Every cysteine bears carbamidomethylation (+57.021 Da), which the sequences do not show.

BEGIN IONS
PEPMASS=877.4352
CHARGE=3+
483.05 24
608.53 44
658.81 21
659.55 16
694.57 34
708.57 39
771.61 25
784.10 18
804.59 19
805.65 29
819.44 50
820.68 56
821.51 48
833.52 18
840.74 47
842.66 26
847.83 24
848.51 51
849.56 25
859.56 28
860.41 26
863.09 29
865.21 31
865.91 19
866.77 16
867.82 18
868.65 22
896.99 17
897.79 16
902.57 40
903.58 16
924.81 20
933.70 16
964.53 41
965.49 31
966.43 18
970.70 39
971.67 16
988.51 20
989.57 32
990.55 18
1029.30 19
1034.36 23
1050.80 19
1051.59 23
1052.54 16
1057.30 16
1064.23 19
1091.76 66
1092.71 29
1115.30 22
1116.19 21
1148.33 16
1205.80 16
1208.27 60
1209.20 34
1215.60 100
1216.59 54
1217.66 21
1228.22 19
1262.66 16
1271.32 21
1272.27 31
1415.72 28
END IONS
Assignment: YGDLNQFLLDHVPESPVAMATNAK
Probability correct: 99%
Alternative assignments: nothing close
PTMs: none | Precursor mass error: -0.3 ppm | Share of listed intensity explained: 36% | Observed mass: 2629.284 Da | Order taken from the database: Y1-G2, N5-Q6, D10-H11, P13-E14, P16-M19, A20-K24
What each peak is:
608.53	y12(2+)
658.81	b11(2+)
708.57	b12(2+)
784.10	y15(2+)
840.74	y16(2+)
865.21	b15(2+)
896.99	y17(2+)
902.57	y9
903.58	y9 iso1
970.70	y18(2+)
989.57	y10
990.55	y10 iso1
1064.23	b19(2+)
1091.76	y20(2+)
1148.33	y21(2+)
1205.80	y22(2+)
1215.60	y12
1216.59	y12 iso1
1415.72	b12

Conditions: Species of origin: Magallana gigas. Sample conditions: material: gill mitochondria; extract: phosphoprotein-enriched mitochondrial proteins. Proteins were digested with trypsin. The fragment scans are low resolution (about ±0.5 m/z).